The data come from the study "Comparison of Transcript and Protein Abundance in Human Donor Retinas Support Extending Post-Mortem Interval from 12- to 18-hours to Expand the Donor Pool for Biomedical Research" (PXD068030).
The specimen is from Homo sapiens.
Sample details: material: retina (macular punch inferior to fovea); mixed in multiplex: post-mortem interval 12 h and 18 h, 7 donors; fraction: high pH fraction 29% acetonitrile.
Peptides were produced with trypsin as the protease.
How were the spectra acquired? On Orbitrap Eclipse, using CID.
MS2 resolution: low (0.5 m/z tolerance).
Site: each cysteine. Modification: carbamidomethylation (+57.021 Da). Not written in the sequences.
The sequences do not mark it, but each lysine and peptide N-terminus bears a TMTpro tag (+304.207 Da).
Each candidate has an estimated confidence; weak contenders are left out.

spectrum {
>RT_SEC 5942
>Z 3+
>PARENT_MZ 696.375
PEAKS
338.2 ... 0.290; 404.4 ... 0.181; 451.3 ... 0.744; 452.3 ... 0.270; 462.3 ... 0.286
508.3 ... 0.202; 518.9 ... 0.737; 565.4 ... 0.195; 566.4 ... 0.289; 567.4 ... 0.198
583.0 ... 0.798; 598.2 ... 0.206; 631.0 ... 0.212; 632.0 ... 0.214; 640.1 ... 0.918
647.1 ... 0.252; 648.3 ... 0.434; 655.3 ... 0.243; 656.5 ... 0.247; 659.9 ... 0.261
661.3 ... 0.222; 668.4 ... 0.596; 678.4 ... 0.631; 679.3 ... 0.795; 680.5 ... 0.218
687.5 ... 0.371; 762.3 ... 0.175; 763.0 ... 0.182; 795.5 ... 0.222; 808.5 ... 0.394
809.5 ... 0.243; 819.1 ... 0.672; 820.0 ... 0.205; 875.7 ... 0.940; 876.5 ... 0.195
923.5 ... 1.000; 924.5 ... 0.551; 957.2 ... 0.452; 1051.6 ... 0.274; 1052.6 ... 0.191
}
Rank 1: DLDFQLQDPFLLYR - 99%
Mods: only the fixed ones | Bond coverage: 9 of 13 | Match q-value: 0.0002 | From protein: mRNA-decapping enzyme 1B (DCP1B, Q8IZD4) | Location: 90-103 | Measured neutral mass: 2086.103 Da | Order not shown by the fragments: D1-D3, Q5-L6, P9-F10
Peak assignments:
ion	m/z
y7 or b5	923.5
b12++	875.7
y9++ or b7++	583.0
y3	451.3
b11++	819.1
b13++	957.2
b3	648.3
y6	808.5
y2	338.2
y7++	462.3
y8	1051.6
y3 13C	452.3
y10++	647.1
y6 13C	809.5
b4	795.5
y8 13C	1052.6
b10++	762.3